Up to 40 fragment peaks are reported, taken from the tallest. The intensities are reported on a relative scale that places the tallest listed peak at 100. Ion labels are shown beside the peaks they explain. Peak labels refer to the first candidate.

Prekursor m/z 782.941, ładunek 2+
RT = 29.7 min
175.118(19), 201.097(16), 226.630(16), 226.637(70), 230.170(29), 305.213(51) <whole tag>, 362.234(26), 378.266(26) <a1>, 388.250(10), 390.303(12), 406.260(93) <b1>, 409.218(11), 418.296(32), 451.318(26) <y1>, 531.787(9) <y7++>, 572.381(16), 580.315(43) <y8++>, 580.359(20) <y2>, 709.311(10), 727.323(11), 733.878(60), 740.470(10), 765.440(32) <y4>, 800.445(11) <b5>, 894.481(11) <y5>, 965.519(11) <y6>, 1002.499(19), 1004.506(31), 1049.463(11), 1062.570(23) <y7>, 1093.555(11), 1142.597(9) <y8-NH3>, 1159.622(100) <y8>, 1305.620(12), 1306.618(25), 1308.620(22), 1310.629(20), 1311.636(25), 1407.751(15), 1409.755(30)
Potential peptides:
#1 (+304.21)-TPPAEGQEK(+304.21): 0.99
Elemental formula: C56[13C]14H115N13[15N]4O22
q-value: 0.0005

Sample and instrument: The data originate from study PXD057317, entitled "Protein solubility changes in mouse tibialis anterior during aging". The analysed material came from Mus musculus. Sample conditions: material: tibialis anterior muscle; fraction: 54. Protein digestion was performed with trypsin. These are HCD spectra acquired on Orbitrap Exploris 480.